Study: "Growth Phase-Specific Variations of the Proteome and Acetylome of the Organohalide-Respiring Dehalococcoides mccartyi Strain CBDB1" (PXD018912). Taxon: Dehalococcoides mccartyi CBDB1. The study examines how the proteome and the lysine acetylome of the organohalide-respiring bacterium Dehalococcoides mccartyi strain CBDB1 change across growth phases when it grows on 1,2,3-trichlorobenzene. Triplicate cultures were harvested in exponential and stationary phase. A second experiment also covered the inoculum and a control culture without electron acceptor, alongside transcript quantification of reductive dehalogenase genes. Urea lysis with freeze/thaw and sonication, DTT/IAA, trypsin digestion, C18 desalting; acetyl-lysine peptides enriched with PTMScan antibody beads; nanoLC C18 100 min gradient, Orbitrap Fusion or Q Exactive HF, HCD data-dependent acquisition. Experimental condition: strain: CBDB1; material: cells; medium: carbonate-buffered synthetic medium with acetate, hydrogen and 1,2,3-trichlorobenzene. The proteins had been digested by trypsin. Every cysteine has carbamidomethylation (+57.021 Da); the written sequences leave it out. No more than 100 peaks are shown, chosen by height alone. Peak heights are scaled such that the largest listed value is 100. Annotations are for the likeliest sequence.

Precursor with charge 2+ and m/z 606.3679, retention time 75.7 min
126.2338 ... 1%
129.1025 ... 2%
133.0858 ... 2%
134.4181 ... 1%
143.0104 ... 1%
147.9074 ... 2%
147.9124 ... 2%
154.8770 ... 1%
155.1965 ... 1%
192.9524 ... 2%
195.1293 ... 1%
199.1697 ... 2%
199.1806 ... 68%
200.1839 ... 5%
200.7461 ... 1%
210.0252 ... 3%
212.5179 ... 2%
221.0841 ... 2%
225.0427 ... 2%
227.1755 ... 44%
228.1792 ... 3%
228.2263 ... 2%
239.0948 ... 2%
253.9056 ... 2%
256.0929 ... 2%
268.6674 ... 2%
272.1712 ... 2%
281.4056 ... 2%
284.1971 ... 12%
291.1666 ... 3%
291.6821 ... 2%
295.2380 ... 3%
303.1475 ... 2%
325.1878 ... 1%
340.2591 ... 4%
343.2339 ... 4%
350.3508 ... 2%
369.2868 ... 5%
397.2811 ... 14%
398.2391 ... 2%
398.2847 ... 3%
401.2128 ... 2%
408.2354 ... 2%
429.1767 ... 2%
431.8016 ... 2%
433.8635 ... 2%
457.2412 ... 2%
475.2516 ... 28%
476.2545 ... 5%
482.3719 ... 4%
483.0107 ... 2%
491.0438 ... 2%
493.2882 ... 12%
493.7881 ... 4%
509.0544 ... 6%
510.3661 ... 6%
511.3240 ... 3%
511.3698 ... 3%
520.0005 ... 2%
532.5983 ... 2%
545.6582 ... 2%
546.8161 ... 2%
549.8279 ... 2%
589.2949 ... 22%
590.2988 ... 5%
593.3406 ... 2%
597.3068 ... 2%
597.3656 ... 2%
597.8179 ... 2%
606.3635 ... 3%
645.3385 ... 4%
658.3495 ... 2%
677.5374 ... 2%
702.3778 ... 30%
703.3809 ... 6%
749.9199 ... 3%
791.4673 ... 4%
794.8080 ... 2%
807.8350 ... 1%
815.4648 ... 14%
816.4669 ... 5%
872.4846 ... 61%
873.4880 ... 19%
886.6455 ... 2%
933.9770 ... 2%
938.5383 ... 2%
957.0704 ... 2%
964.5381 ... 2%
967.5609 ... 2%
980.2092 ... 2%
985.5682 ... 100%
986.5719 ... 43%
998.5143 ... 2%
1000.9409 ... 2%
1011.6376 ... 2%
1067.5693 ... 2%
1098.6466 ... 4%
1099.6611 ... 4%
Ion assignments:
291.17: y3
475.25: y5
589.29: y6
702.38: y7
815.46: y8
408.24: y8^2+
872.48: y9
985.57: y10
493.29: y10^2+
1098.65: y11
549.83: y11^2+
227.18: b2
340.26: b3
397.28: b4
510.37: b5
129.10: y1-H2O
457.24: y5-H2O
967.56: y10-H2O
199.18: a2
369.29: a4
482.37: a5
597.37: precursor-H2O^2+
284.20: int. ILG
325.19: int. LNP
398.24: int. GLLN
200.18: a2 isotope
228.18: b2 isotope
398.28: b4 isotope
476.25: y5 isotope
493.79: y10^2+ isotope
511.37: b5 isotope
590.30: y6 isotope
703.38: y7 isotope
816.47: y8 isotope
873.49: y9 isotope
986.57: y10 isotope
Shortlist:
* IILGLLNPSSGK (fairly confident)
PTMs: none; Molecular formula: C55H98N14O16; Calculated monoisotopic mass: 1210.7285 Da; Matched intensity: 82%; Observed mass: 1210.721 Da; Residues the ladder does not order: P8-S9, S10-K12